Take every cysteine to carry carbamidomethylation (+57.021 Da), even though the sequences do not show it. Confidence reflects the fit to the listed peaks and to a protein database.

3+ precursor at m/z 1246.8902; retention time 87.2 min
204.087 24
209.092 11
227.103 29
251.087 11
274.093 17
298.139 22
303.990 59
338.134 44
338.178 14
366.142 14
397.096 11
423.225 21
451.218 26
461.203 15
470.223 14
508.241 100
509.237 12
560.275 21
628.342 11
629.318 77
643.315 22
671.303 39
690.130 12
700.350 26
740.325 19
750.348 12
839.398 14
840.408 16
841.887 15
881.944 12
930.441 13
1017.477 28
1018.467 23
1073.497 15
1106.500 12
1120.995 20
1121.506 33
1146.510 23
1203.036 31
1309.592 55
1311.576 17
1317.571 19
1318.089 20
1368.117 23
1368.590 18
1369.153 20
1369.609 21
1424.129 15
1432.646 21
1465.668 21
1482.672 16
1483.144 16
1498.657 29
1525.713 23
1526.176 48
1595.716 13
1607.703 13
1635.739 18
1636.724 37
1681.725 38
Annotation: y2 +YR 338.18; y5 +PGH 629.32; y6 +A 700.35; y8 +TE 930.44; y9 +S 1017.48; y9++ 509.24; y10 +E 1146.51; y11 +Y 1309.59; y13 +GV 1465.67; y15 +SE 1681.73; y20++ 1121.00; y23++ +TEY 1317.57; y24++ +T 1368.12; y25++ +E 1432.65; y29++ 1635.74; b2 +EP 227.10; b13 1498.66; b14 +P 1595.72; y25-NH3++ 1424.13; b2-H2O 209.09; b3-H2O 338.13; b4-H2O 451.22; b5-H2O 508.24; b6-H2O 671.30; internal-PEA 298.14; internal-YPEA 461.20; y20++ iso1 1121.51
Shortlist:
1) EPELGYSVETTEYPEAYVSEGVYESTEAPGHYR (confidence 0.99)
Chemical formula: C166H236N38O61
Calculated monoisotopic mass: 3737.6533 Da
Backbone bonds with an ion: 16 of 32
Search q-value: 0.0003
Protein: Src substrate cortactin (CTTN, Q1RMR3)
Position in protein: 436-468
Protein's organism: Bos taurus
Precursor neutral mass: 3737.649 Da
Order not shown by the fragments: E1-P2, E3-L4, G5-V8, T11-Y13, E15-V18, S19-E20, G21-V22, T26-E27, P29-H31, Y32-R33

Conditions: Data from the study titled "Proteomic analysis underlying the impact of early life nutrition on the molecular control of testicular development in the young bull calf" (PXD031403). Species of origin: Bos taurus. Testis tissue homogenized, digested with PreOmics iST kit; label-free DDA on Q Exactive HF-X with M-Class UPLC, C18 column, 85 min gradient. Recorded for this sample: material: testes parenchyma. Enzyme used for proteolysis: trypsin. Acquired with HCD fragmentation.